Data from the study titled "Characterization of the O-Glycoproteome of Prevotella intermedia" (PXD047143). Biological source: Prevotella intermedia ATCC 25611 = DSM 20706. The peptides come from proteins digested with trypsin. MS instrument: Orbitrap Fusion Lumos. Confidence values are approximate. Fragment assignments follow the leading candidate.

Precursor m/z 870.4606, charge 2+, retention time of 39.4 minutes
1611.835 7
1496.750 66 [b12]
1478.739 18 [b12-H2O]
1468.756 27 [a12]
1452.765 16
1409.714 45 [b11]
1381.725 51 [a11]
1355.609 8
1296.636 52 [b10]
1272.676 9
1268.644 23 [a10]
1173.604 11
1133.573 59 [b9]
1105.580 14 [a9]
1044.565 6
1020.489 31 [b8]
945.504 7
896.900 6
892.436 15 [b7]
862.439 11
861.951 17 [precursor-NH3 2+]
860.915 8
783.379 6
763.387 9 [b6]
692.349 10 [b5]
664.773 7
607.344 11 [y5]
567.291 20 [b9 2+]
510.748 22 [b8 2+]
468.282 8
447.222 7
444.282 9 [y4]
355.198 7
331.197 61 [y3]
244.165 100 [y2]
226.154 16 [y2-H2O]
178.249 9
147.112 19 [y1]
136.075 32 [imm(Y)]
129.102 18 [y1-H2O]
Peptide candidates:
1) RVSWYAEQLYISPK, near certain
Mods: none | Molecular formula: C82H122N20O22 | Theoretical neutral mass: 1738.9043 Da | Precursor error: +1.4 ppm | Matched intensity: 85% | Cleavages seen: 9 of 13 | Residues whose order the peaks leave open: R1-Y5